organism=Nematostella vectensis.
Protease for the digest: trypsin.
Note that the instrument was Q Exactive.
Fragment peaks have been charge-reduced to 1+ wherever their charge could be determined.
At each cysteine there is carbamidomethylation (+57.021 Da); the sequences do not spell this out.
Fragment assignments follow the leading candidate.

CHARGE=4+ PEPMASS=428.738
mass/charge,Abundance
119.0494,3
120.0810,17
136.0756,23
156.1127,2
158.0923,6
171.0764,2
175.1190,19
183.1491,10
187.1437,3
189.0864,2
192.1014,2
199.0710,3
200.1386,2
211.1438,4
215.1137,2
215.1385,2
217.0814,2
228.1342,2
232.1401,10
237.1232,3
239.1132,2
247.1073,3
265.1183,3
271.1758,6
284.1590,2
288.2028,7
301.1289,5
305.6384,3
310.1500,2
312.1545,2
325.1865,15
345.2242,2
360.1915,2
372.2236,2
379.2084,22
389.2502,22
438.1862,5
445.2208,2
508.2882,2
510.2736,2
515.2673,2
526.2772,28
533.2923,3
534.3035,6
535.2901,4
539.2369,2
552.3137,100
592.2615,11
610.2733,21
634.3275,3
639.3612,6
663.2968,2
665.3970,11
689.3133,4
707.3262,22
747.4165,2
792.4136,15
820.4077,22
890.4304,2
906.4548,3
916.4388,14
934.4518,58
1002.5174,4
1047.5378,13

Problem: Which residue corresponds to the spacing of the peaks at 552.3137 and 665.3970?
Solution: A residue mass of 113.0841, that of leucine or isoleucine (L/I), matches the observed gap of 113.0833.

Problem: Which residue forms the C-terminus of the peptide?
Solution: The residue is arginine (R).

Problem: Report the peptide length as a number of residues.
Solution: 14 residues in total.

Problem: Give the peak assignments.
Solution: 136.0756 (imm(Y)) | 158.0923 (y1-NH3) | 175.1190 (y1) | 183.1491 (int PI-CO) | 187.1437 (int TL-CO) | 200.1386 (int IN-CO) | 211.1438 (int PI) | 215.1385 (int TL) | 228.1342 (int IN) | 237.1232 (int YT-CO) | 239.1132 (int HT) | 247.1073 (int YT-H2O) | 265.1183 (int YT) | 271.1758 (y2-NH3) | 288.2028 (y2) | 301.1289 (b2) | 305.6384 (b5²⁺) | 310.1500 (int HTA) | 312.1545 (b8³⁺) | 325.1865 (int PIN) | 372.2236 (y3-NH3) | 389.2502 (y3) | 438.1862 (b3) | 515.2673 (b9-H2O²⁺) | 534.3035 (y4-H2O) | 535.2901 (y4-NH3) | 539.2369 (b4) | 552.3137 (y4) | 592.2615 (b5-H2O) | 610.2733 (b5) | 665.3970 (y5) | 689.3133 (b6-H2O) | 707.3262 (b6) | 792.4136 (a7) | 820.4077 (b7) | 906.4548 (a8) | 916.4388 (b8-H2O) | 934.4518 (b8) | 1047.5378 (b9)

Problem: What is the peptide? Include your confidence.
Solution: YHHTAPINLLYTLR
ID confidence: 99%

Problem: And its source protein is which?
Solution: Alanine--glyoxylate aminotransferase (NEMVEDRAFT_v1g112567, A7SBV0), residues 259 to 272.